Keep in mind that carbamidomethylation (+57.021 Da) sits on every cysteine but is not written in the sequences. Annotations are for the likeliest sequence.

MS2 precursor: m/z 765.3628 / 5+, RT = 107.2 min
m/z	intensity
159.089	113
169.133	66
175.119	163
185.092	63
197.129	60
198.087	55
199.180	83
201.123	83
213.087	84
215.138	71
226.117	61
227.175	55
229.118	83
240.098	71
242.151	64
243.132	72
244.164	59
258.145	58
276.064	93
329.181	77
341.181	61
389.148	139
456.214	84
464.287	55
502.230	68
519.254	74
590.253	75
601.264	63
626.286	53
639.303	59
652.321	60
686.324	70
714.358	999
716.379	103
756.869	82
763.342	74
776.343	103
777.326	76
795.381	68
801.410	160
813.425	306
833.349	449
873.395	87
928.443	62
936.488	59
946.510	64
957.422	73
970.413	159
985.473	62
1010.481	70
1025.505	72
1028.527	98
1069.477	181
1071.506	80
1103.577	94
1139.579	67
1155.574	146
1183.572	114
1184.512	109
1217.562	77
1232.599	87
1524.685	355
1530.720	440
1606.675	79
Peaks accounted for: y1 +R (175.119); y5 (590.253); y6 +W (776.343); y7 +G (833.349); y8 +H (970.413); y9 +V (1069.477); y10 +D (1184.512); y13 +PDK (1524.685); b3++ +IMR (201.123); b6 +PTD (714.358); b7 +V (813.425); b9 +PD (1025.505); b11 +TG (1183.572); VP-CO internal (169.133); PD-CO internal (185.092); VP internal (197.129); LL-CO internal (199.180); PD internal (213.087); LL internal (227.175); DL internal (229.118); CD internal (276.064); PDK internal (341.181); LCD internal (389.148); LLCD internal (502.230); W immonium (159.089)
Putative peptide: IMRPTDVPDTGLLCDLLWSDPDKDVHGWGENDR
Certainty: 90%
Formula: C165H252N46O55S2; Calculated monoisotopic mass: 3821.7778 Da; Precursor error: -0.0 ppm; Share of listed intensity explained: 55%; Bonds covered: 13 of 32; Source protein: Serine/threonine-protein phosphatase (g.25649, A0A1B6H380); Observed mass: 3821.778 Da; Stretches of unproven order: I1-R3, P4-D6, P8-D9, T10-G11, L12-D20, P21-K23, G29-D32

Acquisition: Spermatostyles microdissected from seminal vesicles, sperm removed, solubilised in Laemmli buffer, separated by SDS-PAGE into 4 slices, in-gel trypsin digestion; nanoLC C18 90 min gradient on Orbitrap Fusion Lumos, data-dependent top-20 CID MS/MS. The proteins had been digested by trypsin. Tandem mass spectra were obtained on Orbitrap Fusion Lumos.